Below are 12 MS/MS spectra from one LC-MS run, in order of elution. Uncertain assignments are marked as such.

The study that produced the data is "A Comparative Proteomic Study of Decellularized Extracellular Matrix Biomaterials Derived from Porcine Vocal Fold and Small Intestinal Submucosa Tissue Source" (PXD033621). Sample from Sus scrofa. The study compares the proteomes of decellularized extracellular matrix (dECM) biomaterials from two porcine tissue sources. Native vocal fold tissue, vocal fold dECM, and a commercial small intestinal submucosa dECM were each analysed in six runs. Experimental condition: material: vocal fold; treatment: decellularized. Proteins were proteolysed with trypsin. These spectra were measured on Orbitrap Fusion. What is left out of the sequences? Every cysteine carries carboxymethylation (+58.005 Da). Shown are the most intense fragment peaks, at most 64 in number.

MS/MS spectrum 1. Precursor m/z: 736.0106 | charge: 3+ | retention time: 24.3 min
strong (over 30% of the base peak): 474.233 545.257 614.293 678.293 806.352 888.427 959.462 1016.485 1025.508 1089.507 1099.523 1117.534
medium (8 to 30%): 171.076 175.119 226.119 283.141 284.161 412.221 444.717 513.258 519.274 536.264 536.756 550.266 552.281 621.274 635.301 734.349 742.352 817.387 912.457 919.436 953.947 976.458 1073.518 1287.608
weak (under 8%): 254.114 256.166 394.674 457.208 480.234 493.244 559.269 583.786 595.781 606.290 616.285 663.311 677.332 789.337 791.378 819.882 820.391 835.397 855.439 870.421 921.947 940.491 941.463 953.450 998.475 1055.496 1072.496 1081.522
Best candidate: GPAGPP[+15.9949]GPP[+15.9949]GAAGTP[+15.9949]GLQGM[+15.9949]P[+15.9949]GER
Certainty: low, 55%
Competing matches: GPAGPP[+15.9949]GP[+15.9949]PGAAGTP[+15.9949]GLQGM[+15.9949]P[+15.9949]GER (very low, 10%)
Peak identities, taking the likeliest candidate: y10²⁺ at 545.257, y10 at 1089.507, y6 at 678.293, y10-CH4SO at 1025.508, b14 at 1117.534, y4 at 474.233, y7 at 806.352, b11 at 888.427, b13 at 1016.485, b14-H2O at 1099.523, y6-CH4SO at 614.293, b12 at 959.462, b9-H2O at 742.352, y9 at 976.458, y10-CH4SO²⁺ at 513.258, int P[+15.9949]G at 171.076, b10 at 817.387, int P[+15.9949]GLQ at 412.221, b7 at 550.266, y9-CH4SO at 912.457, b16 at 1287.608, int P[+15.9949]GL at 284.161, y8 at 919.436, b4 at 283.141, b3 at 226.119, y1 at 175.119, y20-NH3²⁺ at 953.947, y5 at 621.274, y8-CH4SO at 855.439, b13-H2O at 998.475, y4-NH3 at 457.208, b6 at 493.244, b11-H2O at 870.421, y20-H2O²⁺ at 953.450, y7-H2O²⁺ at 394.674, y11²⁺ at 595.781, y17-H2O²⁺ at 819.882

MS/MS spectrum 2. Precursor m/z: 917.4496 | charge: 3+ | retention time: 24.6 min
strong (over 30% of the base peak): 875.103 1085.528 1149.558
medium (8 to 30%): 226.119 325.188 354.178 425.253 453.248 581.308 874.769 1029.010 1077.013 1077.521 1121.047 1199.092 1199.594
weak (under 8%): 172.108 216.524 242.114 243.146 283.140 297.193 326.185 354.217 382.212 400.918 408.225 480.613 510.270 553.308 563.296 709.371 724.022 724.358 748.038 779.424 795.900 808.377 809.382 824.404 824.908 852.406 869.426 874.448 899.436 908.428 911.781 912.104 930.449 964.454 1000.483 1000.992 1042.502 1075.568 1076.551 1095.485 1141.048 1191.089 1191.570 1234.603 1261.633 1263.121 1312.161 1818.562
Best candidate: GAPGAVGAP[+15.9949]GPAGANGDRGEAGPAGPAGPAGPR
Certainty: low, 40%
Peak identities: y25²⁺ at 1085.528, y27²⁺ at 1149.558, y31³⁺ 13C at 875.103, y31³⁺ at 874.769, y28²⁺ 13C at 1199.594, b6 at 453.248, y25-NH3²⁺ 13C at 1077.521, y28²⁺ at 1199.092, y26²⁺ at 1121.047, b5 at 354.178, int PGAV at 325.188, b8 at 581.308, b3 at 226.119, a6 at 425.253, y25-NH3²⁺ at 1077.013, y24²⁺ at 1029.010, y23²⁺ 13C at 1000.992, y16²⁺ at 709.371, y30²⁺ at 1263.121, int PGAVG at 382.212, y23²⁺ at 1000.483, y27-NH3²⁺ at 1141.048, a5 at 326.185, b8-H2O at 563.296, b4 at 283.140, a8 at 553.308, y13 at 1075.568, b7 at 510.270, y9 at 779.424, y15 at 1261.633, y29²⁺ at 1234.603, int GAP[+15.9949] at 242.114, parent-NH3³⁺ at 911.781

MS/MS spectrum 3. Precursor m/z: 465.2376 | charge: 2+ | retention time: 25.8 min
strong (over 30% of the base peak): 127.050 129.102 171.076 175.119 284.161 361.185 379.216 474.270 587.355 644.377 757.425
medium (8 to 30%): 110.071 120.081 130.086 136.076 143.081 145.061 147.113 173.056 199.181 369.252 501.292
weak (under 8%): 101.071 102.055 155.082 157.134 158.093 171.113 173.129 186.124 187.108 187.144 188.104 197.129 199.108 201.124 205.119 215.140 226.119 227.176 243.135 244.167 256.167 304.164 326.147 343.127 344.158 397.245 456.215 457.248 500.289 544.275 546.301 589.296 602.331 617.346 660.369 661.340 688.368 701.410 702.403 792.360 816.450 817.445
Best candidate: GDP[+15.9949]GLLGER
Certainty: moderate, 75%
Peak identities: y7²⁺ at 379.216, y4 at 474.270, y6 at 644.377, y3 at 361.185, y7 at 757.425, int P[+15.9949]G at 171.076, int P[+15.9949]GL at 284.161, y5 at 587.355, y1 at 175.119, int P[+15.9949]G-CO at 143.081, int LL-CO at 199.181, b2 at 173.056, a2 at 145.061, b5 at 456.215, int LL at 227.176, int P[+15.9949]GLL at 397.245, E immonium at 102.055, y1-NH3 at 158.093, y3-NH3 at 344.158, b4 at 343.127, y4-NH3 at 457.248, y2 at 304.164, int GL at 171.113

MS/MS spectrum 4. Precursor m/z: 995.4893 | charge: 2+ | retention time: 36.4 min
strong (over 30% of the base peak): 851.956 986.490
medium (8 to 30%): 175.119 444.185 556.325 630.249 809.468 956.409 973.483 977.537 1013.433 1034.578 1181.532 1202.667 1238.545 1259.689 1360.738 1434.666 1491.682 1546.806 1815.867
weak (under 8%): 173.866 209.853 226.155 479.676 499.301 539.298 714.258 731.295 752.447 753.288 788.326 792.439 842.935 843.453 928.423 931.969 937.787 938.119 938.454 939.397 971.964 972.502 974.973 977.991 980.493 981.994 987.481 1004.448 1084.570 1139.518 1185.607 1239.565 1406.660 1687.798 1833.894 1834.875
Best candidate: S[+27.9949]GDRGETGPAGPAGPVGPVGAR
Certainty: low, 45%
Competing matches: [+27.9949]-SGDRGETGPAGPAGPVGPVGAR (low, 40%)
Peak identities, taking the likeliest candidate: y19²⁺ at 851.956, parent-H2O²⁺ at 986.490, y16 at 1360.738, y12 at 1034.578, b16 at 1434.666, y18 at 1546.806, y15 at 1259.689, b6 at 630.249, y1 at 175.119, y14 at 1202.667, b4 at 444.185, b10 at 956.409, b21 at 1815.867, y6 at 556.325, b17 at 1491.682, b13 at 1181.532, b14 at 1238.545, b11 at 1013.433, y9 at 809.468, y6-NH3 at 539.298, y8 at 752.447, b19 at 1687.798, y9-NH3 at 792.439, b7 at 731.295, y5 at 499.301, b8 at 788.326

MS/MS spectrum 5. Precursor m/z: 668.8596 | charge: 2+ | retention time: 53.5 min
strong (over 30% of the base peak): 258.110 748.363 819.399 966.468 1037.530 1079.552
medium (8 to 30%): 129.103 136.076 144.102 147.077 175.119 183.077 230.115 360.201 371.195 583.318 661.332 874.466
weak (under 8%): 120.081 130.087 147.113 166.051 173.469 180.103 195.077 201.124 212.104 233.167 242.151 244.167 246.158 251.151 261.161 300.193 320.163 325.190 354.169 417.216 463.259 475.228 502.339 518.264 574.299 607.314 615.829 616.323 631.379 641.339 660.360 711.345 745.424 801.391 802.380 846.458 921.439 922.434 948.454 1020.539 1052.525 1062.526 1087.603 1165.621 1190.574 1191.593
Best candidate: none found

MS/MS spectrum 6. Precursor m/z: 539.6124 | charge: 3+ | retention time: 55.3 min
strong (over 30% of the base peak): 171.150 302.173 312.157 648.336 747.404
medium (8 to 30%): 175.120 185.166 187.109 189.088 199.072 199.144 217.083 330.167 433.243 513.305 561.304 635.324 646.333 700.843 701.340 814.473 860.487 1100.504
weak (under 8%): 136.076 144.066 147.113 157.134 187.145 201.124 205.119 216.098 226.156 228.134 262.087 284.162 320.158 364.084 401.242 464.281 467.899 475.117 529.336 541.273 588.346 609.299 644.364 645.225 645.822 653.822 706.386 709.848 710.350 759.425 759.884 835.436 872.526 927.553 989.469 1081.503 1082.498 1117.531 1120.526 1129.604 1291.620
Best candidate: no confident match

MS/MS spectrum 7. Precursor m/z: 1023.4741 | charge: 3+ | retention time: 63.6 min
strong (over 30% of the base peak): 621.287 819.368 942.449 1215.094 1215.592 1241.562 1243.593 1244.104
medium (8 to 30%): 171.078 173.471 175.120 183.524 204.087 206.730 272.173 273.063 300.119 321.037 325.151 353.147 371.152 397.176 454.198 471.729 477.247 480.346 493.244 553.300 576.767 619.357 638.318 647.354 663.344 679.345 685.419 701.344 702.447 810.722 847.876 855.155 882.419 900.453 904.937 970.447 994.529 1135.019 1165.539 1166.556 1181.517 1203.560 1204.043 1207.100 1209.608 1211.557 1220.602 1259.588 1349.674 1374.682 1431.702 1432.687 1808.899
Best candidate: GLPGPPGAP[+15.9949]GPQGFQGPP[+15.9949]GEP[+15.9949]GEP[+15.9949]GASGPMGPR
Certainty: very low, 35%
Peak identities: y13 at 1241.562, y10 at 942.449, y17²⁺ at 819.368, y13²⁺ at 621.287, b8 at 647.354, y25²⁺ at 1211.557, y2 at 272.173, int PGPPGA at 477.247, y18²⁺ at 847.876, int PPGAP[+15.9949]G at 493.244, b15 at 1374.682, b16 at 1431.702, y10²⁺ at 471.729, a8 at 619.357, y7 at 701.344, int PP[+15.9949]GE at 397.176, y1 at 175.120, int P[+15.9949]GE at 300.119, int GPP[+15.9949]G at 325.151

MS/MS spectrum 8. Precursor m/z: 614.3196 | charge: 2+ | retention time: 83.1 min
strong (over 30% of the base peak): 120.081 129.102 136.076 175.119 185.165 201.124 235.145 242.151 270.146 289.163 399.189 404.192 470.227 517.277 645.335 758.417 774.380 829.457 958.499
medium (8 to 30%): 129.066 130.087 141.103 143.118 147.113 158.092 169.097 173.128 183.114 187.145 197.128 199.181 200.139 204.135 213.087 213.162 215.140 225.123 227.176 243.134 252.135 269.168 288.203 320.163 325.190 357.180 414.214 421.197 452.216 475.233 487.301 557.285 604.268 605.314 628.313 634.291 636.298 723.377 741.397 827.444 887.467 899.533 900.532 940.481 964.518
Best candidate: [+27.9949]-QLEALQLDGGR
Certainty: high, 85%
Peak identities: y6 at 645.335, y8 at 829.457, y3 at 289.163, b3 at 399.189, y7 at 758.417, b2 at 270.146, y9 at 958.499, b4 at 470.227, y5 at 517.277, y1 at 175.119, y4 at 404.192, a2 at 242.151, parent-H2O²⁺ at 605.314, y6-NH3 at 628.313, int LE at 243.134, int LE-H2O at 225.123, int LE-CO at 215.140, b4-H2O at 452.216, y9-H2O at 940.481, y7-NH3 at 741.397, b2-H2O at 252.135, int QLD at 357.180, a1 at 129.066, y1-NH3 at 158.092

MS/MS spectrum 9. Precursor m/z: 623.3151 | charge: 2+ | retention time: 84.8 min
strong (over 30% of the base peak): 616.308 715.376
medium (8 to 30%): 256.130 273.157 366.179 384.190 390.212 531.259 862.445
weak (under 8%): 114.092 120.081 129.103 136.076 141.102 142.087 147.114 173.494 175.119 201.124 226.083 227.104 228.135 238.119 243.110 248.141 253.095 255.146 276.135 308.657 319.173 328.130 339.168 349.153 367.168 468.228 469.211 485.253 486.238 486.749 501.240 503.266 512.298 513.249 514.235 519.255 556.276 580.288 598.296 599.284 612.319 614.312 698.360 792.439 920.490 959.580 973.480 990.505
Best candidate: [+27.9949]-LNQFVPEAGSR
Certainty: moderate, 75%
Peak identities: y6 at 616.308, y7 at 715.376, y8 at 862.445, b3 at 384.190, b3-H2O at 366.179, b4 at 531.259, b2 at 256.130, y4 at 390.212, y1 at 175.119, y9 at 990.505, b4-NH3 at 514.235, b2-H2O at 238.119, y6-NH3 at 599.284, F immonium at 120.081, y6²⁺ at 308.657, b4-H2O at 513.249, a1 at 114.092, a4 at 503.266, int NQ at 243.110, b1 at 142.087, y9-NH3 at 973.480, y5 at 519.255, y6-H2O at 598.296, y3 at 319.173, b5-H2O at 612.319, int PE at 227.104, a2 at 228.135, int QF at 276.135, int QF-CO at 248.141, y5-H2O at 501.240, y9-H2O²⁺ at 486.749, parent-H2O²⁺ at 614.312

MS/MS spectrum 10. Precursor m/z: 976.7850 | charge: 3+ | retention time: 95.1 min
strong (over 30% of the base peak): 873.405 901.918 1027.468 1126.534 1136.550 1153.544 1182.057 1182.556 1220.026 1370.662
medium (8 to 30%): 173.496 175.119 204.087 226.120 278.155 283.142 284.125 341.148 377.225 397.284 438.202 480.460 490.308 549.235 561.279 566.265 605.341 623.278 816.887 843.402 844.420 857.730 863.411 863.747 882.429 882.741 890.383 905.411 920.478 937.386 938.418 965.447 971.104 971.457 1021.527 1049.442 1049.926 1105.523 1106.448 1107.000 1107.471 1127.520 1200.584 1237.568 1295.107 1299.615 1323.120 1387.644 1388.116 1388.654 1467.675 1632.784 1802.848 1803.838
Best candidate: GPEGPQGPP[+15.9949]GHVGP[+15.9949]P[+15.9949]GPDECEILDIVMK
Certainty: low, 60%
Peak identities: y15²⁺ at 873.405, y22²⁺ 13C at 1182.556, y21²⁺ at 1153.544, y22²⁺ at 1182.057, b24²⁺ at 1220.026, y16²⁺ at 901.918, b12 at 1126.534, b11 at 1027.468, y2 at 278.155, y16 13C at 1803.838, b21²⁺ at 1049.442, y4 at 490.308, b3 at 284.125, b6 at 566.265, b7 at 623.278, y3 at 377.225, y25²⁺ at 1323.120, y16 at 1802.848, y9²⁺ at 561.279, y14 at 1632.784, b6-NH3 at 549.235, parent-NH3³⁺ at 971.104, y26²⁺ at 1387.644, y14²⁺ at 816.887, y23-NH3²⁺ at 1237.568, int GPQ at 283.142, b5 at 438.202, y5 at 605.341, b4 at 341.148, int PQ at 226.120

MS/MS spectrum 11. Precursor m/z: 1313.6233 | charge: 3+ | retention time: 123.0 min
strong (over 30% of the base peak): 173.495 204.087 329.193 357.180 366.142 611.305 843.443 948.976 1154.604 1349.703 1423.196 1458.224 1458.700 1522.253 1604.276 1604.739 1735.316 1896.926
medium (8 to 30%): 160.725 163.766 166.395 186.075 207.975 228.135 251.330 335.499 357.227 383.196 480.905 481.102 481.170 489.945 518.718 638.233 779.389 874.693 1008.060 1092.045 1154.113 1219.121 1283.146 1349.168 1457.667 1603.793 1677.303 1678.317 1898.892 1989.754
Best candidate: no peptide assigned

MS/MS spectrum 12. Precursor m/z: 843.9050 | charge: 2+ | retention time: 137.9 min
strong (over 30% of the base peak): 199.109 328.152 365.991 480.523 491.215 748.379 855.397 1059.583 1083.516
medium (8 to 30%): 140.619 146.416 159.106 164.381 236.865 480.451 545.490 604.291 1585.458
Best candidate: [+27.9949]-GLEYLDLSFNQMTK
Certainty: low, 40%
Peak identities: b3 at 328.152, y9 at 1083.516, b4 at 491.215, y7 at 855.397, b2 at 199.109, b5 at 604.291